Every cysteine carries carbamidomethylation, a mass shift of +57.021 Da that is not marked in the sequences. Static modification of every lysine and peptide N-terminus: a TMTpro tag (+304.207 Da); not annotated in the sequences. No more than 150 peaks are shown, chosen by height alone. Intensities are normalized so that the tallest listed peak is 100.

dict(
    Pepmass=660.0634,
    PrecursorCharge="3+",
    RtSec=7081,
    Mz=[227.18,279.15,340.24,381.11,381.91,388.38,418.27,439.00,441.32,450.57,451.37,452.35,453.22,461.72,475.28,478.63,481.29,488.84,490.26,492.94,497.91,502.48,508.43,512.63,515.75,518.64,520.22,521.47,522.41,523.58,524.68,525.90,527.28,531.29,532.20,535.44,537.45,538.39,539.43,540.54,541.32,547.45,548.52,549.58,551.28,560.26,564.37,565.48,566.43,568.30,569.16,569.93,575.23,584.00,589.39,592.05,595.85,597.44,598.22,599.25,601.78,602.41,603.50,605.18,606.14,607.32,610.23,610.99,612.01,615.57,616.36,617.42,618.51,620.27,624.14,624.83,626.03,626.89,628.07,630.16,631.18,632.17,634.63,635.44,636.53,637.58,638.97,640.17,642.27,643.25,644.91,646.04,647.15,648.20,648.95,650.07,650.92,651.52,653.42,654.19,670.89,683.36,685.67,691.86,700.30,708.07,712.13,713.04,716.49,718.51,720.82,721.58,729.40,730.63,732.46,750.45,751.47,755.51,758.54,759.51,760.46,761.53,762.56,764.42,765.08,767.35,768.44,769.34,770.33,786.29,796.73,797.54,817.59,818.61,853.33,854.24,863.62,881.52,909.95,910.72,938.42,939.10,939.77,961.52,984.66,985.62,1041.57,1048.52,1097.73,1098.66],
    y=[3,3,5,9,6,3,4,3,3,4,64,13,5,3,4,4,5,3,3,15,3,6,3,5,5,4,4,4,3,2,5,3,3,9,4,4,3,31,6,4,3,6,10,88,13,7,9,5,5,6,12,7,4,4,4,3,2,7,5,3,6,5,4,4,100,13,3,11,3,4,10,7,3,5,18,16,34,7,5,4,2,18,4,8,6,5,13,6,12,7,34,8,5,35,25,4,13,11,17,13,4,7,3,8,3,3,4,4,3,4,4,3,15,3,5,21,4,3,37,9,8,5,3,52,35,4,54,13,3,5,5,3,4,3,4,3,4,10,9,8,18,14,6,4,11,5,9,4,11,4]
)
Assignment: ILNLPELIDDSK, high
Modifications: only the fixed ones
Elemental formula: C77[13C]14H154N16[15N]4O27
Calculated mass: 1977.1643 Da
Intensity explained: 41%
From protein: Succinyl-CoA:glutarate CoA-transferase (Sugct, Q68FU4)
Location: 295-306
Taxon: Rattus norvegicus
Residues whose order the peaks leave open: N3-L4, P5-E6
Annotated peaks:
m/z 418.27: b_1
m/z 451.37: y_1
m/z 452.35: y_1 iso1
m/z 492.94: b_6(2+)
m/z 531.29: b_2
m/z 532.20: b_2 iso1
m/z 538.39: y_2
m/z 539.43: y_2 iso1
m/z 549.58: b_7(2+)
m/z 606.14: b_8(2+)
m/z 610.99: y_8(2+)
m/z 635.44: y_3-H2O
m/z 653.42: y_3
m/z 750.45: y_4-H2O
m/z 751.47: y_4-H2O iso1
m/z 758.54: b_4
m/z 759.51: b_4 iso1
m/z 764.42: b_11(2+)
m/z 768.44: y_4
m/z 769.34: y_4 iso1
m/z 881.52: y_5
m/z 984.66: b_6
m/z 985.62: b_6 iso1
m/z 1097.73: b_7
m/z 1098.66: b_7 iso1

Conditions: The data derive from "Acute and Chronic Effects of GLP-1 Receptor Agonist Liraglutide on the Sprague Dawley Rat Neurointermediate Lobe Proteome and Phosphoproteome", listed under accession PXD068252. Sample organism: Rattus norvegicus. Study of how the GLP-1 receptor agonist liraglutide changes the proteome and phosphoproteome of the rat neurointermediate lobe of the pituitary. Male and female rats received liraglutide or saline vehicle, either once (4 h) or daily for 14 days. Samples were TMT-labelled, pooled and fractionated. Digested with trypsin. Acquisition details: instrument Orbitrap Fusion Lumos, fragmentation CID. Fragment masses are of low resolution, good to about 0.5 m/z.